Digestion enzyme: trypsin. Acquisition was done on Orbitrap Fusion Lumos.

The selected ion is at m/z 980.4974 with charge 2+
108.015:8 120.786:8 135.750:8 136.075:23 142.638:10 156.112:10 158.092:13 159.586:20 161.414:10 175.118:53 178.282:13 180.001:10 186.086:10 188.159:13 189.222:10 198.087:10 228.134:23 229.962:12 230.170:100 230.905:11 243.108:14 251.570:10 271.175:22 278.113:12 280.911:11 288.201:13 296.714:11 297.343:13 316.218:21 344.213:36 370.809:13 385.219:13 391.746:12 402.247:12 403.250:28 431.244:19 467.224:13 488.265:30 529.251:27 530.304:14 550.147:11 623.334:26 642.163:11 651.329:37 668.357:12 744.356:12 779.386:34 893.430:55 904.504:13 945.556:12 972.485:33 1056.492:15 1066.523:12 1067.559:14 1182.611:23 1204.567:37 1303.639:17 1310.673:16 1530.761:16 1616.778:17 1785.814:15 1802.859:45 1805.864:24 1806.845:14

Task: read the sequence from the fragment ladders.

Converting the precursor at m/z 980.4974 (2+) to neutral mass gives 1958.980 Da.

y series, reading in from the C-terminus, initial value water plus a proton (19.018):
y1 175.118: +156.100 = R
y2 288.201: +113.083 = L/I
y3 402.247: +114.046 = N
y 530.304: +128.057 = a gap that fits Q, or A + G (order open)
y 904.504: +374.200 = an unassigned stretch
y 1067.559: +163.055 = Y
y 1616.778: +549.219 = an unassigned stretch
MH+ minus the last y ion: 343.21 = N with the terminal +229.16

The b-ion series, read from the N-terminus, with a start of 1.007 (one proton):
b1 344.213: +343.206 = N with the terminal +229.16
b2 431.244: +87.031 = S
b3 488.265: +57.021 = G
b4 651.329: +163.064 = Y
b5 779.386: +128.057 = Q
b6 893.430: +114.044 = N
b7 1056.492: +163.062 = Y

Result: [TMT6plex]-NSGYQNY<gap 374.200><gap 128.057>NLR, incomplete where a mass is shown. Any L could be I.

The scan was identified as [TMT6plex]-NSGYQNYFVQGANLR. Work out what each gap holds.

- FVQ: calculated 374.195, observed 374.200
- GA: calculated 128.059, observed 128.057
Whole peptide: calculated 1958.980 Da, measured 1958.980.

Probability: 0.99
Annotation:
* 136.075 = immonium Y
* 158.092 = y1-NH3
* 175.118 = y1
* 230.170 = cleaved tag
* 243.108 = int. GAN
* 271.175 = y2-NH3
* 288.201 = y2
* 316.218 = a1
* 344.213 = b1
* 385.219 = y3-NH3
* 402.247 = y3
* 403.250 = a2
* 431.244 = b2
* 488.265 = b3
* 530.304 = y5
* 623.334 = a4
* 651.329 = b4
* 779.386 = b5
* 893.430 = b6
* 904.504 = y8
* 1056.492 = b7
* 1067.559 = y9
* 1616.778 = y14